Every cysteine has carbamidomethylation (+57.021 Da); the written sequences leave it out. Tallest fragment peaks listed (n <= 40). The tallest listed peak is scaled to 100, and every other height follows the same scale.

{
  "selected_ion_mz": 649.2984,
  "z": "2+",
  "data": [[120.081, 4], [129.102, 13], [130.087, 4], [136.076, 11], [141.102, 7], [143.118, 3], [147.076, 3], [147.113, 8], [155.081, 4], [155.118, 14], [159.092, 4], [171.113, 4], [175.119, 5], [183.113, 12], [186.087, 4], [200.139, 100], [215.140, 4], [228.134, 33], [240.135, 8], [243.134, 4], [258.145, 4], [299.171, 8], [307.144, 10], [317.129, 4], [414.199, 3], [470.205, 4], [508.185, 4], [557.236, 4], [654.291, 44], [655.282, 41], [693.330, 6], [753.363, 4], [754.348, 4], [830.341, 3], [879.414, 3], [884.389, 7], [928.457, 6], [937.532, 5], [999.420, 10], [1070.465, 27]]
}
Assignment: NIAN(+0.98)MVPSYCK 0.99
Formula: C55H88N14O18S2
Theoretical neutral mass: 1296.5842 Da
Error: -1.5 ppm
From protein: Carbonic anhydrase (LOC100834303, A0A0Q3GCH7)
Location: 140-150
Measured neutral mass: 1296.582 Da
Order not shown by the fragments: N1-I2
Matched peaks: 147.11 -> y1 | 307.14 -> y2 | 470.21 -> y3 | 557.24 -> y4 | 654.29 -> y5 | 753.36 -> y6 | 999.42 -> y8 | 1070.47 -> y9 | 228.13 -> b2 | 299.17 -> b3 | 414.20 -> b4 | 129.10 -> y1-H2O | 130.09 -> y1-NH3 | 200.14 -> a2 | 508.19 -> internal-PSYC | 136.08 -> imm Y

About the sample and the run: The sample under study is from Brachypodium distachyon. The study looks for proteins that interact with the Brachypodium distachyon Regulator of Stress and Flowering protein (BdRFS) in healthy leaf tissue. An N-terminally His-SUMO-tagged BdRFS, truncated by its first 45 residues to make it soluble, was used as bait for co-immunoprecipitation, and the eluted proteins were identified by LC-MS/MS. Sample conditions: material: leaf; health: healthy; extract: co-immunoprecipitation eluate, in-gel trypsin digest. Cleaved with trypsin. Instrument of acquisition: Q Exactive HF. Fragment m/z values are singly charged equivalents where a charge could be assigned, and as recorded otherwise.